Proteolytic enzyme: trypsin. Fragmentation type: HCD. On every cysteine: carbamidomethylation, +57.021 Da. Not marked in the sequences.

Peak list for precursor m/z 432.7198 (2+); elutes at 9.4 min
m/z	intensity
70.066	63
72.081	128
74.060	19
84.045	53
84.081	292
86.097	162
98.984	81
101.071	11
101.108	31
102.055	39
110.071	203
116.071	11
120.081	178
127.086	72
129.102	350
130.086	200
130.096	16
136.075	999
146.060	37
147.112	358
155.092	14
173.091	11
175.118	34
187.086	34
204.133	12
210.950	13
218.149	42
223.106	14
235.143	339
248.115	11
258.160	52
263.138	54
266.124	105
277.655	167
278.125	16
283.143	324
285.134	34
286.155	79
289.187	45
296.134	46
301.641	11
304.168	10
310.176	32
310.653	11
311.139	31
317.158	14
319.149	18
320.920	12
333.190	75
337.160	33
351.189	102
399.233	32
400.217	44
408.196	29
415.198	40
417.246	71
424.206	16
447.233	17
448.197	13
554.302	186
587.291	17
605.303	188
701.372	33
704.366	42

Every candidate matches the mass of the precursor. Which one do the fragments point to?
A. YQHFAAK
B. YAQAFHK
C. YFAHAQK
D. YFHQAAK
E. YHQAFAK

Candidate D. Match counts for b and y ions: 5 for A, 3 for B, 6 for C, 10 for D and 4 for E.

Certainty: 0.99
Peaks accounted for: 84.045 is imm(Q-NH3); 84.081 is imm(K-NH3); 101.071 is imm(Q); 101.108 is imm(K); 110.071 is imm(H); 120.081 is imm(F); 129.102 is y1-H2O+; 130.086 is y1-NH3+; 136.075 is imm(Y); 147.112 is y1+; 218.149 is y2+; 266.124 is internal HQ; 277.655 is y5++; 283.143 is a2+; 285.134 is internal FH; 289.187 is y3+; 311.139 is b2+; 337.160 is internal HQA; 351.189 is y6++; 399.233 is y4-H2O+; 400.217 is y4-NH3+; 408.196 is internal HQAA; 417.246 is y4+; 424.206 is precursor-NH3++; 448.197 is b3+; 554.302 is y5+; 701.372 is y6+